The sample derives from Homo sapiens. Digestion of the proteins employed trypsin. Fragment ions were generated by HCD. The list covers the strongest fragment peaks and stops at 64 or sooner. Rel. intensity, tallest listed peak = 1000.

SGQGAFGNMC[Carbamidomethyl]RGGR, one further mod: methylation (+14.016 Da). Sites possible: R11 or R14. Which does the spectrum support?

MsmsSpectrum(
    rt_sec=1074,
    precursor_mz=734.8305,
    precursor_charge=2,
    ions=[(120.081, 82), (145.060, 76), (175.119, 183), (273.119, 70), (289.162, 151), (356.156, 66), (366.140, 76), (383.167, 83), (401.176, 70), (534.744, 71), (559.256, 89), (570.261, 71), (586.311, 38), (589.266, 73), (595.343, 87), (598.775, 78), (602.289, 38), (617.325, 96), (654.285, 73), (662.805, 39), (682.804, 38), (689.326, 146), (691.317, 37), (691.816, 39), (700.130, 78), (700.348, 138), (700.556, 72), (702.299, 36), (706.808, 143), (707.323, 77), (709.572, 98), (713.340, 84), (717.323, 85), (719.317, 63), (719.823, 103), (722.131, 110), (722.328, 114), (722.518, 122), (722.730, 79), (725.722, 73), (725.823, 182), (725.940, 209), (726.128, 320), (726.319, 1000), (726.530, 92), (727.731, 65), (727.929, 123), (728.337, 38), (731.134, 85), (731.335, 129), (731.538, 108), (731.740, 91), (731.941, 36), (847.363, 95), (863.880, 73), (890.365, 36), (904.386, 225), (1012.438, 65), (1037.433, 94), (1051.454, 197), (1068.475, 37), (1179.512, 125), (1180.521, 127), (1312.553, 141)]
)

Modification site R11, peptide SGQGAFGNMC[Carbamidomethyl]R[Methyl]GGR. Agreement with y1 at 175.119, y3 at 289.162 and b11 at 1180.521 is found for R11 but not for R14.

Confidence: confident, 99%
What each peak is: 726.319 precursor-NH3^2, 904.386 y8-NH3, 1051.454 y9-NH3, 175.119 y1, 725.823 precursor-H2O^2, 289.162 y3, 1180.521 b11, 1179.512 y11-NH3, 847.363 y7-NH3, 383.167 b5-H2O, 120.081 F immonium, 598.775 y11^2, 145.060 b2, 654.285 y12-NH3^2, 534.744 y9^2, 570.261 y10^2, 273.119 b3, 401.176 b5, 719.317 b8, 662.805 y12^2, 691.816 y13^2+i, 602.289 y5-NH3, 682.804 y13-NH3^2, 691.317 y13^2, 1068.475 y9